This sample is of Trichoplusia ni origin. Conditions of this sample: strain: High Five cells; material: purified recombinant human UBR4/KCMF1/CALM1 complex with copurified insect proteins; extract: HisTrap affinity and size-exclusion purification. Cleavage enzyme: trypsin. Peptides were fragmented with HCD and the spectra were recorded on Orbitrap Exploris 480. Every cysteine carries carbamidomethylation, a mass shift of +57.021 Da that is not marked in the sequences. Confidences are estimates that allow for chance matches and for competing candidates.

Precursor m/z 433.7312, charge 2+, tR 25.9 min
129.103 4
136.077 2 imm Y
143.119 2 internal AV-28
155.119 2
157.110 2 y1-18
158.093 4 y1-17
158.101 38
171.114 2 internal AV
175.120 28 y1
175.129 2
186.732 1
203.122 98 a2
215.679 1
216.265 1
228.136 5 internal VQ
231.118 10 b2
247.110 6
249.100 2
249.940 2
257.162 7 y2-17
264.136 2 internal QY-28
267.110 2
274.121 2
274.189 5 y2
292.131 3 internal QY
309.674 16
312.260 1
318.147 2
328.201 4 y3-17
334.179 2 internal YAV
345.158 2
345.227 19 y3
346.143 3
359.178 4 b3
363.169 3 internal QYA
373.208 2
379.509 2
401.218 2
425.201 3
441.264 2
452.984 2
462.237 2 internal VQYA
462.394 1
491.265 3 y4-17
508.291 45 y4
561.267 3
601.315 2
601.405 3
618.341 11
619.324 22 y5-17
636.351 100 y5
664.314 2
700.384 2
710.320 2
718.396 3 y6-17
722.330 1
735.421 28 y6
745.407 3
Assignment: MVQYAVR - confident
Precursor mass error: -0.2 ppm; Bond coverage: 6 of 6; From protein: Trafficking protein particle complex subunit 8 (LOC113496471, A0A7E5VT83); Precursor neutral mass: 865.448 Da